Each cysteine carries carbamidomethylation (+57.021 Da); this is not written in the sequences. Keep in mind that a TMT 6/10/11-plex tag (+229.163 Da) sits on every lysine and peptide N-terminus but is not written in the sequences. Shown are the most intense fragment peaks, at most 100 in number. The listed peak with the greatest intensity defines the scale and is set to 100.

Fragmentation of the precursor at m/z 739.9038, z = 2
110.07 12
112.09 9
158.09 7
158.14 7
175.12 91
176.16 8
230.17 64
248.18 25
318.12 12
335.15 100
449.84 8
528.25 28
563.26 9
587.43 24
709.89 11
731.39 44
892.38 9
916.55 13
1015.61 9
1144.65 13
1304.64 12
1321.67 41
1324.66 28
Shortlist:
- KAEEVECR [confident, 99%]
PTMs: only the fixed ones
Molecular formula: C56[13C]8H109N15[15N]2O20S
Matched intensity: 69%
Protein's organism: Felis catus
What each peak is:
immonium R-NH3 112.09
y1-NH3 158.09
y1 175.12
cleaved tag 230.17
y2-NH3 318.12
y2 335.15
y4 563.26
b1 587.43
prec-NH3²⁺ 731.39
y7 892.38
b4 916.55
b5 1015.61
b6 1144.65

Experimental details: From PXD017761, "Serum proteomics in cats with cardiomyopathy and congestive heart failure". organism=Felis catus. Conditions of this sample: material: serum. The proteins underwent trypsin digestion. Spectra from Q Exactive.